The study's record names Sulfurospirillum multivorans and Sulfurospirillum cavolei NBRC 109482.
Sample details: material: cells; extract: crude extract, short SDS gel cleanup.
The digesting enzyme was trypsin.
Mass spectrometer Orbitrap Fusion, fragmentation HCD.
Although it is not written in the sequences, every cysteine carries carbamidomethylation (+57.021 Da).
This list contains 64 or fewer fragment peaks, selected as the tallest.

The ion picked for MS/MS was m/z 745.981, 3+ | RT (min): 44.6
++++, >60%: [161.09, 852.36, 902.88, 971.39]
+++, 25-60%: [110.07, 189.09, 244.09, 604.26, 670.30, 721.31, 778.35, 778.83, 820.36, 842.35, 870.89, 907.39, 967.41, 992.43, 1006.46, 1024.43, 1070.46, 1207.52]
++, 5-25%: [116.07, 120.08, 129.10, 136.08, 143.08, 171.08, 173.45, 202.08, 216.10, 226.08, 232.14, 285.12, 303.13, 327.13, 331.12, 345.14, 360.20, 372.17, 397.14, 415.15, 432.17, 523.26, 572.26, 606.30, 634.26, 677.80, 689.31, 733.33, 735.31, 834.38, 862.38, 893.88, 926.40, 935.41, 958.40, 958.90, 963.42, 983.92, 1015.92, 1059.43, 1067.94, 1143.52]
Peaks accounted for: immonium H = 110.07, immonium F = 120.08, immonium Y = 136.08, a2 = 161.09, b2-H2O = 171.08, b2 = 189.09, internal SN = 202.08, internal NE-CO = 216.10, internal NE-H2O = 226.08, y2 = 232.14, internal NE = 244.09, b3-H2O = 285.12, b3 = 303.13, internal NET-H2O = 327.13, internal SNE = 331.12, internal NET = 345.14, y3 = 360.20, internal SFH = 372.17, b4-NH3 = 415.15, b4 = 432.17, y4 = 523.26, y10-CH4SO++ = 572.26, y10++ = 604.26, y5-CH4SO = 606.30, y5 = 670.30, y11++ = 677.80, y12-CH4SO++ = 689.31, y12++ = 721.31, y7-CH4SO = 778.35, y13++ = 778.83, y14-CH4SO++ = 820.36, y7 = 842.35, y14++ = 852.36, y15-CH4SO++ = 870.89, y15-H2O++ = 893.88, y15++ = 902.88, y8-CH4SO = 907.39, y16-CH4SO++ = 935.41, y16-H2O++ = 958.40, y16-NH3++ = 958.90, y16++ = 967.41, y8 = 971.39, y17-CH4SO++ = 992.43, y9-CH4SO = 1006.46, y17-NH3++ = 1015.92, y17++ = 1024.43, y18-NH3++ = 1059.43, y18++ = 1067.94, y9 = 1070.46, y10-CH4SO = 1143.52, y10 = 1207.52
Shortlist: {"TSNETFDSFHVEGDM(ox)YQGR": "high"}
PTMs: oxidation on M15
Molecular formula: C94H134N26O36S
Calculated mass: 2234.9175 Da
Intensity explained: 91%
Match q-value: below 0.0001
Protein: Outer membrane porin (SMUL_0926, A0AA86AMI0)
Precursor neutral mass: 2234.921 Da
Order taken from the database: G13-D14, G18-R19